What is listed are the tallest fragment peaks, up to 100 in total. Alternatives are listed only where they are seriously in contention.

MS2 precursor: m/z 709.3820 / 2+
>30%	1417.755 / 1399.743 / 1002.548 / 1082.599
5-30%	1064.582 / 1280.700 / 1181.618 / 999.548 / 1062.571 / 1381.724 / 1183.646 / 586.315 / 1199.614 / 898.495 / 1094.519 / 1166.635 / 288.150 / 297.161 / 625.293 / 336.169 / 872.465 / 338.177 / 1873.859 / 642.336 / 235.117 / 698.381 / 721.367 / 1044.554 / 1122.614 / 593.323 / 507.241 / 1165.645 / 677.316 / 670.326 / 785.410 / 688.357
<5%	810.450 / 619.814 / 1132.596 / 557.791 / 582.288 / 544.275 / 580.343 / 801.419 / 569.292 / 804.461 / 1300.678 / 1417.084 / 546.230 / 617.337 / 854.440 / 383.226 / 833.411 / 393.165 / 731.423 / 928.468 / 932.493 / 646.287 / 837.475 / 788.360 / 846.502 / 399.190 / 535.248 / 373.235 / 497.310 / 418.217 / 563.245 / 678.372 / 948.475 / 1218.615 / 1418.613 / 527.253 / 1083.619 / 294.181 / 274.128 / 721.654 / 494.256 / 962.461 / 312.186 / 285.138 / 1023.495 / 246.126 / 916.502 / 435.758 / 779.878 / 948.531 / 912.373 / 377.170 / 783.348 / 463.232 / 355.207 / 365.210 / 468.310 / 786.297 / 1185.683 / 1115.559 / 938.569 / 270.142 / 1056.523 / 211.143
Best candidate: HPTPLALGQFHTV
How sure: 99%
Molecular formula: C66H100N18O17
Precursor mass error: -1.4 ppm
Matched intensity: 41%
Bonds covered: 8 of 12
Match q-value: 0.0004
Source protein: Basement membrane-specific heparan sulfate proteoglycan core protein (Hspg2, Q05793)
Protein positions: 3066-3078
Organism: Mus musculus
Neutral mass: 1416.749 Da
Specificity: one end was not made by the enzyme
Residues the ladder does not order: P4-L5, L7-F10
Annotation: b2 = 235.117 | b3 = 336.169 | y3-18 = 338.177 | int TPLA = 383.226 | int PLALGQ = 580.343 | b6 = 617.337 | b12-17^2 = 642.336 | y6-18 = 670.326 | y7 = 801.419 | y8-18 = 854.440 | y8 = 872.465 | b9-17 = 898.495 | b10-18 = 1044.554 | b10 = 1062.571 | y10-18 = 1064.582 | y10 = 1082.599 | y11-18 = 1165.645 | y11-17 = 1166.635 | b11-18 = 1181.618 | y11 = 1183.646 | b11 = 1199.614 | y12 = 1280.700 | b12 = 1300.678 | precursor = 1417.755

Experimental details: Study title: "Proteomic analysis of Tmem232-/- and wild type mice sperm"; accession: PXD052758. Biological source: Mus musculus. The sample: material: sperm from caudal epididymis; time: 8 weeks old; multiplexed genotypes: Tmem232 knockout and wild type. Cleavage enzyme: trypsin. Mass spectrometer: timsTOF Pro. Where isotope peaks gave a fragment's charge, it was converted to its singly charged m/z.